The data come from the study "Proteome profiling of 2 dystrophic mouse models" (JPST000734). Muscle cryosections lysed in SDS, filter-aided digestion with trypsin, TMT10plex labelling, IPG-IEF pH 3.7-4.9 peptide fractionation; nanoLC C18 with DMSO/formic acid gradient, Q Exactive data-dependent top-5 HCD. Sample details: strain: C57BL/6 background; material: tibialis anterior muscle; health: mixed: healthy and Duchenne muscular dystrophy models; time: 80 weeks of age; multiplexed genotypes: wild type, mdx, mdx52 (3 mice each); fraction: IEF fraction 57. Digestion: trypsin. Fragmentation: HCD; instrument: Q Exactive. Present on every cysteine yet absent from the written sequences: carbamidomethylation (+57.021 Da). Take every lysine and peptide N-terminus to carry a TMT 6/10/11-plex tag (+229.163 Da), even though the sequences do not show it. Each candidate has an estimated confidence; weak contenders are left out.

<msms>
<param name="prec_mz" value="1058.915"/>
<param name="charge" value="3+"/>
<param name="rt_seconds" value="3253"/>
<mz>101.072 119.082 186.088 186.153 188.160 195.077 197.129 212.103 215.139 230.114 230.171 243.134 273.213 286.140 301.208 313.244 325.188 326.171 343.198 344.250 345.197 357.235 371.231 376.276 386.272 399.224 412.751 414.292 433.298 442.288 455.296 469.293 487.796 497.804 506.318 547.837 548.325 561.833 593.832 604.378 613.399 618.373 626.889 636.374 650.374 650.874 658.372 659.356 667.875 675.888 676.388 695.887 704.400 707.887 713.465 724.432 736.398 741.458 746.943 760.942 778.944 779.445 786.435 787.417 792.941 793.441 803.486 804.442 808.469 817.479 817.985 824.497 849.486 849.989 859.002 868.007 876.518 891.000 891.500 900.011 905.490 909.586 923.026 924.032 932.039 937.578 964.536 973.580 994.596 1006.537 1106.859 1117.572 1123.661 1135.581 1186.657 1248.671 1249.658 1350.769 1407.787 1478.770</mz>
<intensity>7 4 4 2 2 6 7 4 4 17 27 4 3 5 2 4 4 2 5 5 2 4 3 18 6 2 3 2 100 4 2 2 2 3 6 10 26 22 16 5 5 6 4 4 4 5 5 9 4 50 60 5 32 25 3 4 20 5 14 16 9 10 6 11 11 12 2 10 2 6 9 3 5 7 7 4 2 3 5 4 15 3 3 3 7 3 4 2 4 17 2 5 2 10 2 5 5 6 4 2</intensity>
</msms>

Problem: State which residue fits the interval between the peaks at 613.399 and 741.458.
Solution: The separation is 128.059, consistent with glutamine (Q) at residue mass 128.059.

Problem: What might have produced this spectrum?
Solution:
1. RVQQM(ox)IGQIDGLITQLETTQQDGK - firm, 99%

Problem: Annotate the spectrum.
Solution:
y1	376.276
y2	433.298
y3	548.325
y4	676.388
y5	804.442
y6	905.490
y7	1006.537
y8	1135.581
y9	1248.671
b1	386.272
b3	613.399
b4	741.458
b4++	371.231
b8	1186.657
b8++	593.832
b9++	650.374
b10++	707.887
b11++	736.398
b12++	792.941
b13++	849.486
b14++	900.011
y4-H2O	658.372
y4-NH3	659.356
y5-H2O	786.435
y5-NH3	787.417
y8-H2O	1117.572
b4-NH3	724.432
b5-CH4SO	824.497
b6-CH4SO	937.578
b7-CH4SO	994.596
b10-CH4SO	1350.769
b11-CH4SO	1407.787
b14-H2O++	891.000
b14-NH3++	891.500
a4	713.465
int GQ	186.088
int IT-H2O	197.129
int TQ-H2O	212.103
int IT	215.139
int TQ	230.114
int LE	243.134
int IDG	286.140
int ITQ-H2O	325.188
int ITQ	343.198
int IDGL	399.224
Q immonium	101.072
intact tag	230.171
b9++ isotope	650.874
b12++ isotope	793.441
b13++ isotope	849.989

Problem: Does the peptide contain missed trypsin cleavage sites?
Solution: Count: 1. Location: after R1.

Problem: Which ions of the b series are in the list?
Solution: b1, b3, b4, b8, b9, b10, b11, b12, b13 and b14.

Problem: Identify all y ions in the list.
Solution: y1, y2, y3, y4, y5, y6, y7, y8 and y9.

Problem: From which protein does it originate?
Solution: Mitochondrial proton/calcium exchanger protein (Letm1, Q9Z2I0), residues 610 to 633.